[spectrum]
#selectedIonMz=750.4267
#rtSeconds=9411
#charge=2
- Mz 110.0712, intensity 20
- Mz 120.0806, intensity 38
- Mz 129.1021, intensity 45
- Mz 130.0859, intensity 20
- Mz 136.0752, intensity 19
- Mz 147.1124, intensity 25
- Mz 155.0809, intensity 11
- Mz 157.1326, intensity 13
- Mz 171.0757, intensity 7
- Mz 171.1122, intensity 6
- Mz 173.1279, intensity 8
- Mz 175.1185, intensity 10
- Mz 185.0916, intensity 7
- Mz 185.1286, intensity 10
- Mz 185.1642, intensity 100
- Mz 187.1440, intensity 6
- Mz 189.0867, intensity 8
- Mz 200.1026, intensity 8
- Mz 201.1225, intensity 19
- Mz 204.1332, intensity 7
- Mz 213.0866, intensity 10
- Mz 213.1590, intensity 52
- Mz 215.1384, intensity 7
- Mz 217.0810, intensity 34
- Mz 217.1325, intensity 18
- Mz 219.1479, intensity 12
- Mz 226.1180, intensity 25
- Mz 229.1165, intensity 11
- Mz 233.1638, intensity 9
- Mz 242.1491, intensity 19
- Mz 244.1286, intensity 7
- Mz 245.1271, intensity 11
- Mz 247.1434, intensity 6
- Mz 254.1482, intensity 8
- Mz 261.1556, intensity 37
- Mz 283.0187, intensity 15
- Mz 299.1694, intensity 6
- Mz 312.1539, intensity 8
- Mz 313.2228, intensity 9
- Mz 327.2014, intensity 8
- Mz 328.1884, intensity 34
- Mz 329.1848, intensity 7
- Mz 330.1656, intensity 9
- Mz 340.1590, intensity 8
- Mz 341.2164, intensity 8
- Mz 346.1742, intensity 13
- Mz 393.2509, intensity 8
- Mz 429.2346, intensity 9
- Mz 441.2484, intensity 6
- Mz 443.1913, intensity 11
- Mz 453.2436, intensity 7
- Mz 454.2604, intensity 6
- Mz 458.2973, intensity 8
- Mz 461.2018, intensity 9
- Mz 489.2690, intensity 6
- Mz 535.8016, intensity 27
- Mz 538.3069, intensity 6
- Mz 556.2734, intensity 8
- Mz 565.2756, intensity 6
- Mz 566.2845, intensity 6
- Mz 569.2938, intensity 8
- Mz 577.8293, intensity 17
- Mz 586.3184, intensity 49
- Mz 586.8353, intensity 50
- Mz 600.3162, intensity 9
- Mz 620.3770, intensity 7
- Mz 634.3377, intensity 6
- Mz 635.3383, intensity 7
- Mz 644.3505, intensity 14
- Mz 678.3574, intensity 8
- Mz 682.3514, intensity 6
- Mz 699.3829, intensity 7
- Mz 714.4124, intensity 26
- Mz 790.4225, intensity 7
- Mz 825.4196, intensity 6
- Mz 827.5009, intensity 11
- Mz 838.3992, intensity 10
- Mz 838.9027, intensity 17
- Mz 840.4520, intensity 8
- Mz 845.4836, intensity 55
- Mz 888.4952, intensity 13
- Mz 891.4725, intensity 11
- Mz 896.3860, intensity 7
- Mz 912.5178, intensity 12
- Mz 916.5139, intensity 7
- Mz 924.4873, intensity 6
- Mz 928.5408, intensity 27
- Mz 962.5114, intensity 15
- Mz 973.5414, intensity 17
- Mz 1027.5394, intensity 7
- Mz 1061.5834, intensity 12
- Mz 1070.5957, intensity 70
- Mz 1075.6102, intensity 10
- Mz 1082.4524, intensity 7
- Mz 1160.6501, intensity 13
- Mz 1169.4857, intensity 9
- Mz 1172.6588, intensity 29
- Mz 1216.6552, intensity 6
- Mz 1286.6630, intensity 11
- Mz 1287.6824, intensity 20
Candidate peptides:
- VIDPFTIKPLDNK | 0.99
PTMs: none; Molecular formula: C70H114N16O20; Calculated monoisotopic mass: 1498.8395 Da; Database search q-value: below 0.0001; Source protein: Transketolase (tkta, E7F8S4); Species: Danio rerio; Measured neutral mass: 1498.839 Da; Order not fixed by the main ion series: V1-I2, L10-D11
Assignments:
- 185.1642: a_2
- 213.1590: b_2
- 586.8353: y_10^2
- 586.3184: y_5
- 129.1021: y_1-H2O
- 120.0806: Imm-F
- 261.1556: y_2
- 328.1884: b_3
- 1172.6588: y_10
- 928.5408: y_8
- 714.4124: y_6
- 147.1124: y_1
- 1287.6824: y_11
- 130.0859: y_1-NH3
- 577.8293: y_10-H2O^2
- 644.3505: y_11^2
- 346.1742: internal PFT
- 827.5009: y_7
- 1075.6102: y_9
- 461.2018: internal DPFT
- 569.2938: y_5-NH3
- 244.1286: y_2-NH3
- 635.3383: y_11-H2O^2
- 538.3069: y_9^2
- 489.2690: y_4
Another precursor seems to contribute: AIGVVVATGVSTEIGK (2+, m/z 750.93): b_2 185.1286, y_2 204.1332, b_3 242.1491, b_4 341.2164, y_6 634.3377, y_9 891.4725, y_10 962.5114, y_11 1061.5834, y_12 1160.6501

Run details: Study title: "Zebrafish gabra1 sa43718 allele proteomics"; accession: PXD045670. The material is from Danio rerio. Recorded for this sample: material: whole brain homogenate. Enzyme used for proteolysis: trypsin. Instrument used: Q Exactive.